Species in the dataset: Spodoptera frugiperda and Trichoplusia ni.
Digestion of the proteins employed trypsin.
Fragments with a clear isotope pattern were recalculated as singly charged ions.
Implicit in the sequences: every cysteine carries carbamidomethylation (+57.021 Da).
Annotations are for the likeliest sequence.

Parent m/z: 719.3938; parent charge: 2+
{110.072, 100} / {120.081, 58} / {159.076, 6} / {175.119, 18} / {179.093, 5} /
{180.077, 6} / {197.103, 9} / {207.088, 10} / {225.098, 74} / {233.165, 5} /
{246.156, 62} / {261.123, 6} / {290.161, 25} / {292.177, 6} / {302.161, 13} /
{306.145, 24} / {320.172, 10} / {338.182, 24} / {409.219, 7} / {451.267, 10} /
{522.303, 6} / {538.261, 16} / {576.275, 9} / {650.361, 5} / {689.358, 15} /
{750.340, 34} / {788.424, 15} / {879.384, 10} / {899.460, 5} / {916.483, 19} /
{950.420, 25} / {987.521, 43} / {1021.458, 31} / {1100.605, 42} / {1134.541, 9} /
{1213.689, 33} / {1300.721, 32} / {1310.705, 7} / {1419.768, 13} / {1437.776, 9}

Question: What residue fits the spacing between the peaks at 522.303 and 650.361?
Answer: Delta = 128.058; match: glutamine (Q) (residue mass 128.059).

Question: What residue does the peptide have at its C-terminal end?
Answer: Arginine [R].

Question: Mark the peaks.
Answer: 110.072: immonium H | 175.119: y1 | 197.103: a2 | 207.088: b2-H2O | 225.098: b2 | 246.156: y2 | 320.172: b3-H2O | 338.182: b3 | 451.267: b4 | 522.303: b5 | 576.275: y5 | 650.361: b6 | 689.358: y6 | 788.424: y7 | 899.460: y8-NH3 | 916.483: y8 | 987.521: y9 | 1100.605: y10 | 1213.689: y11 | 1300.721: y12 | 1437.776: parent

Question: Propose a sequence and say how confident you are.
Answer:
- HSILAQVLSQDAR [99%]